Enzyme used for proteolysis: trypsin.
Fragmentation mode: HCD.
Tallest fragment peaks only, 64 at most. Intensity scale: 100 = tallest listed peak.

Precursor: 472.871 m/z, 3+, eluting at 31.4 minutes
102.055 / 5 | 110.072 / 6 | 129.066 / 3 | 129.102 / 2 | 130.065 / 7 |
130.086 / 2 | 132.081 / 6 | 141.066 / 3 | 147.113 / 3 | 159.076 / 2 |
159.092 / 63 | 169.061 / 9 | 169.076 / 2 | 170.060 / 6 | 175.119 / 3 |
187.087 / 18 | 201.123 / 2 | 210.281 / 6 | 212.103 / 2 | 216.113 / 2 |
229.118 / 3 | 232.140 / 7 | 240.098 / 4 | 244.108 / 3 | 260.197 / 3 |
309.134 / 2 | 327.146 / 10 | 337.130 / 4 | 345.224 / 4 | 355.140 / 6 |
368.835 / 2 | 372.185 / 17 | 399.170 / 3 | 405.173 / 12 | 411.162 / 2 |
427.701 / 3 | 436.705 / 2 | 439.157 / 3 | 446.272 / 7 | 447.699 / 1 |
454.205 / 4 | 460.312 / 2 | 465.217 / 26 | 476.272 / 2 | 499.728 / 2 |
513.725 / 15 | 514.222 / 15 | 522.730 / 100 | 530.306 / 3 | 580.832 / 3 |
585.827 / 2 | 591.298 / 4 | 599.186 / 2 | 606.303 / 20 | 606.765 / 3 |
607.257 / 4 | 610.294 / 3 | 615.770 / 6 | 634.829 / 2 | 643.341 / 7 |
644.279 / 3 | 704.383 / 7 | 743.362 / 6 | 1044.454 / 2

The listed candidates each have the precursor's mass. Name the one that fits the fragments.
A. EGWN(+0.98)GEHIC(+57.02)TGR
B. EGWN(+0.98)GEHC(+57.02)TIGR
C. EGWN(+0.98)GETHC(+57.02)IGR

Option B. Matches (b and y ions) = 11 for A, 13 for B and 11 for C.

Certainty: confident, 99%
Peak identities:
175.119,y1
232.140,y2
345.224,y3
446.272,y4
606.303,y5
743.362,y6
372.185,y6^2
436.705,y7^2
465.217,y8^2
1044.454,y9
522.730,y9^2
615.770,y10^2
644.279,y11^2
427.701,y7-18^2
513.725,y9-18^2
514.222,y9-17^2
606.765,y10-18^2
607.257,y10-17^2
169.061,b2-18
355.140,b3-18
102.055,a1
159.076,a2
216.113,internal GW-28
244.108,internal GW
439.157,internal N(+0.98)GEH
110.072,H immonium
159.092,W immonium